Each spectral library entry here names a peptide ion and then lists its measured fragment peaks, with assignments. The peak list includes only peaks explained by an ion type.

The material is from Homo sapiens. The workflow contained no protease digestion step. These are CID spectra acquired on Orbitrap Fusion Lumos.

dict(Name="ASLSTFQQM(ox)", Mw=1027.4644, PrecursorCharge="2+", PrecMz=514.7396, MZ=[166.053,254.150,276.102,277.085,294.112,341.183,359.193,404.161,405.143,422.171,442.230,460.241,552.214,569.240,589.300,607.310,653.262,670.288,717.359,735.369,739.308,757.320,845.421,863.429,870.402], y=[5,15,13,12,35,8,30,8,11,78,34,34,8,100,33,46,2,50,14,38,4,27,4,16,2], assignment=["y1","b3-18","y2-18","y2-17","y2","b4-18","b4","y3-18","y3-17","y3","b5-18","b5","y4-17","y4","b6-18","b6","y5-17","y5","b7-18","b7","y6-18","y6","b8-18","b8","y7"])
Probability: 0.99

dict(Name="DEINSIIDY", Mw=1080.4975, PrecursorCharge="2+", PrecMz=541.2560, MZ=[182.081,201.123,279.097,297.108,358.160,410.192,472.203,523.279,559.236,610.308,654.309,672.320,724.351,767.395,768.381,785.404,900.433], y=[19,3,10,70,4,71,12,13,15,15,17,78,10,10,4,100,59], assignment=["y1","SI internal","y2-18","y2","b3","y3","b4","y4","b5","y5","b6-18","b6","y6","b7-18","b7-17","b7","b8"])
Probability: 0.99

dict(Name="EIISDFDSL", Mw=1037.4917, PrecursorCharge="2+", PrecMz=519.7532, MZ=[215.139,219.134,225.123,243.134,316.151,334.161,338.208,356.218,425.240,443.250,463.219,481.230,530.283,540.267,558.278,578.246,596.257,665.279,683.289,687.336,705.347,778.362,796.374,820.375,889.396,907.406], y=[8,23,8,16,28,35,63,26,17,12,54,26,8,17,57,22,15,73,60,17,70,21,14,49,26,100], assignment=["a2","y2","b2-18","b2","y3-18","y3","b3-18","b3","b4-18","b4","y4-18","y4","a5","b5-18","b5","y5-18","y5","y6-18","y6","b6-18","b6","y7-18","y7","b7","b8-18","b8"])
Probability: 0.99

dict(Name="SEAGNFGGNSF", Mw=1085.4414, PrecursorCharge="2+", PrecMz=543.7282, MZ=[166.086,189.087,217.082,253.118,288.119,316.125,345.140,367.161,406.172,407.154,424.183,441.172,442.155,459.183,463.193,464.175,481.204,588.240,589.225,606.252,610.263,611.245,628.273,646.246,663.273,725.287,742.316,781.326,782.312,799.337,817.311,834.339,852.364,853.354,870.372,903.359,904.344,921.370], y=[11,4,13,9,17,5,6,2,4,2,7,13,14,68,13,12,100,11,30,75,5,11,97,8,6,2,7,4,9,21,6,12,13,10,3,6,34,27], assignment=["y1","a2","b2","y2","b3","GGNS internal","b4","y3","y4-18","y4-17","y4","b5-18","b5-17","b5","y5-18","y5-17","y5","b6-18","b6-17","b6","y6-18","y6-17","y6","b7-17","b7","y7-17","y7","y8-18","y8-17","y8","b9-17","b9","y9-18","y9-17","y9","b10-18","b10-17","b10"])
Probability: 0.99

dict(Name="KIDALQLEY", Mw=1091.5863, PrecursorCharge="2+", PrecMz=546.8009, MZ=[182.082,215.139,243.134,293.114,311.124,357.214,424.209,428.251,456.264,541.336,552.268,665.351,669.395,782.480,911.523], y=[22,2,9,21,6,7,14,6,15,15,5,4,32,31,100], assignment=["y1","LE-28 internal","LE internal","y2-18","y2","b3","y3","b4","b8^2","b5","y4","y5","b6","b7","b8"])
Probability: 0.99

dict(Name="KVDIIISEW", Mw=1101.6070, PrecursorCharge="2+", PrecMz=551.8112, MZ=[205.098,217.083,316.130,334.140,343.198,403.163,421.173,440.763,456.282,534.257,569.367,647.342,682.452,769.483,880.515,898.526], y=[26,5,6,4,2,3,43,2,18,32,39,21,100,11,2,71], assignment=["y1","SE internal","y2-18","y2","b3","y3-18","y3","b8-18^2","b4","y4","b5","y5","b6","b7","b8-18","b8"])
Probability: 0.99